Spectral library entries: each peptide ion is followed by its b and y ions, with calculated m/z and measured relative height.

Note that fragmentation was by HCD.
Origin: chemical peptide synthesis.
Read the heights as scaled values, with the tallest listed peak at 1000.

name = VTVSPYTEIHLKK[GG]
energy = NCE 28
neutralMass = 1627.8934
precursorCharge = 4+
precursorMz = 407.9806
mass/charge   rel. int.  annotation
===================================
    131.081          30       y1^2+
    201.123         410          b2
    261.156         210          y1
    300.192          30          b3
    320.200         170       y4^2+
    376.742         230       y5^2+
    387.224         200          b4
    389.251         190          y2
    414.900          90       y9^3+
    441.264         140       y6^2+
    443.910          30      y10^3+
    484.277         220          b5
    491.788        1000       y7^2+
    502.335         190          y3
    573.319         210       y8^2+
    621.846         170       y9^2+
    639.394         380          y4
    647.340         100          b6
    665.362         200      y10^2+
    752.478         160          y5
    881.520          50          y6
    982.568          80          y7
   1145.631          30          y8
//

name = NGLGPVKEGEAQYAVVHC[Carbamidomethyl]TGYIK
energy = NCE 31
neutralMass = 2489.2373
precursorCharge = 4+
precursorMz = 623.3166
mass/charge   rel. int.  annotation
===================================
    147.113         324          y1
    172.072         676          b2
    260.197         141          y2
    285.156         507          b3
    342.177          70          b4
    383.202          28      y10^3+
    423.260          28          y3
    439.713         239       y7^2+
    489.247         169       y8^2+
    538.781         183       y9^2+
    574.300         296      y10^2+
    581.329          70          y5
    651.656         141      y17^3+
    655.832         451      y11^2+
    666.393          85          b7
    672.333          28      b13^2+
    684.679          28      y18^3+
    717.030         282      y19^3+
    719.861          85      y12^2+
    736.037        1000      y20^3+
    741.360         169          y6
    744.357          42      b21^3+
    755.380         141      y13^2+
    773.732         211      y21^3+
    792.739         141      y22^3+
    819.901          42      y14^2+
    848.412         225      y15^2+
    878.419         352          y7
    912.933         169      y16^2+
    976.980         155      y17^2+
    977.487         408          y8
    981.500          28         b10
   1026.515          42      y18^2+
   1076.556         127          y9
   1147.593         127         y10
   1310.656          42         y11
//

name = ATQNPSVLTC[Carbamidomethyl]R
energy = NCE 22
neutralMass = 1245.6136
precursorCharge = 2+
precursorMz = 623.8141
mass/charge   rel. int.  annotation
===================================
    173.092          60          b2
    175.119          30          y1
    301.151         100          b3
    335.150          60          y2
    415.194         420          b4
    416.721          90       y7^2+
    436.197         210          y3
    473.742          40       y8^2+
    512.246          30          b5
    537.772         400       y9^2+
    549.281         410          y4
    588.296          80      y10^2+
    599.278          20          b6
    648.350          70          y5
    698.347          50          b7
    735.382          90          y6
    811.431          40          b8
    832.435        1000          y7
    912.479          10          b9
    946.477         380          y8
   1074.536          60          y9
//

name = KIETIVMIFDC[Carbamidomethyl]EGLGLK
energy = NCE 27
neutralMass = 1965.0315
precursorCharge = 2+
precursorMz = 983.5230
mass/charge   rel. int.  annotation
===================================
    147.113          60          y1
    242.186          90          b2
    260.197          30          y2
    317.218         200          y3
    371.229         110          b3
    430.302          70          y4
    472.277         100          b4
    487.324         180          y5
    585.361         420          b5
    616.366          30          y6
    684.429         380          b6
    768.875          30      b13^2+
    776.397         280          y7
    815.470         300          b7
    891.424         240          y8
    928.554         370          b8
   1038.492         860          y9
   1075.622          90          b9
   1151.577         610         y10
   1190.649          90         b10
   1282.617         930         y11
   1381.685        1000         y12
   1479.722          40         b12
   1494.770         200         y13
   1595.817         200         y14
   1649.828          50         b14
   1706.849          40         b15
   1724.860         280         y15
   1837.944          70         y16
//

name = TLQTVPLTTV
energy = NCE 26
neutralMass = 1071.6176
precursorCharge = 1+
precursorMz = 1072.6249
mass/charge   rel. int.  annotation
===================================
    215.139          20          b2
    320.182          40          y3
    343.198          70          b3
    444.245         100          b4
    530.318        1000          y5
    543.314         130          b5
    629.387          40          y6
    640.366          10          b6
    753.451          20          b7
    854.498          20          b8
//

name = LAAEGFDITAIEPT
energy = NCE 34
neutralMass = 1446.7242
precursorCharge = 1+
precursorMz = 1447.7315
mass/charge   rel. int.  annotation
===================================
    120.066          70          y1
    185.128         340          b2
    217.118         330          y2
    256.166         330          b3
    385.208         420          b4
    442.230         210          b5
    589.298         260          b6
    631.330          30          y6
    704.325        1000          b7
    817.409         200          b8
    918.457         210          b9
    989.494         200         b10
   1102.578          30         b11
//